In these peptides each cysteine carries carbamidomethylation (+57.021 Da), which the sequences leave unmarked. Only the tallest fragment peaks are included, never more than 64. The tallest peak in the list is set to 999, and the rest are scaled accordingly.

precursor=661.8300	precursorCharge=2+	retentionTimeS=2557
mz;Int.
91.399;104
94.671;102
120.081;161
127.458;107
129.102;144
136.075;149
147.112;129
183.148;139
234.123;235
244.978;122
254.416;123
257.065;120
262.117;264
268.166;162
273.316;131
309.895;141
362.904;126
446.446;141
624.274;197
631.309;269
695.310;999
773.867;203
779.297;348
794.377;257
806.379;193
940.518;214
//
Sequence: NFGPLVATSM(+15.99)NR (prob. 90%)
Molecular formula: C56H91N17O18S | Matched intensity: 47% | Cleavages seen: 4 of 11 | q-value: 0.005 | Neutral mass: 1321.645 Da | Order taken from the database: N1-F2, G3-L5, T8-R12
Ions assigned: y6+ = 695.310; b2+ = 262.117; y7+ = 794.377; a2+ = 234.123; y9-CH4SO+ = 940.518; y5+ = 624.274; internal GPL = 268.166; imm. F = 120.081

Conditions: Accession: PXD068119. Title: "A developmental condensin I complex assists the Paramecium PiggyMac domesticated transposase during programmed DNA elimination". Sample from Paramecium tetraurelia. Proteins were subjected to digestion with trypsin. The instrument was timsTOF Pro 2.